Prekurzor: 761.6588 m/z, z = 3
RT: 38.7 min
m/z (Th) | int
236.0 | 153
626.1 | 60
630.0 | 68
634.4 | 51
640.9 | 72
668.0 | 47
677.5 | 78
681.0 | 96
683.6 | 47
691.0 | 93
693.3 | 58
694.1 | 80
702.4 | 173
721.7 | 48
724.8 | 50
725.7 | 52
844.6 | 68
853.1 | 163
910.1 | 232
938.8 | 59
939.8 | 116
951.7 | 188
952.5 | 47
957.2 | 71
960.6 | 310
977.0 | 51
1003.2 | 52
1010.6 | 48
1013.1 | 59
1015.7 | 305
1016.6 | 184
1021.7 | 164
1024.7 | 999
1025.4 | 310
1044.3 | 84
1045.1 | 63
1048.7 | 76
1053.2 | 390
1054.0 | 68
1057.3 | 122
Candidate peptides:
* GLAEGDHGFHVHQFGDNTQGC[Carbamidomethyl] | 99%
Modified residues: carbamidomethylation on C21
Elemental formula: C96H135N31O33S
Calculated mass: 2281.9559 Da
Matched intensity: 64%
Cleavages seen: 10 of 20
Taxon: Sus scrofa
Termini: one end was not made by the enzyme
Residues the ladder does not order: G1-L2, G5-Q13, F14-G15
Explained peaks:
236.0  y2
693.3  b13^2
694.1  y6
702.4  b20^3
853.1  b16^2
910.1  b17^2
951.7  b18-H2O^2
957.2  y17^2
960.6  b18^2
1015.7  b19-H2O^2
1021.7  y18^2
1024.7  b19^2
1044.3  b20-H2O^2 or b20-NH3^2
1053.2  b20^2
1057.3  y19^2

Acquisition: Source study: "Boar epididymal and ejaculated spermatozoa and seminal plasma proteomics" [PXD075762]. The sample originates from Sus scrofa domesticus. The sample: strain: Pietrain; material: ejaculated spermatozoa; health: mature fertile; fraction: gel band 17; extract: SDS extraction, SDS-PAGE in-gel tryptic digest. Cleaved with trypsin. MS instrument: LTQ Orbitrap Velos | fragmentation: CID. The fragment scans are low resolution (about ±0.5 m/z).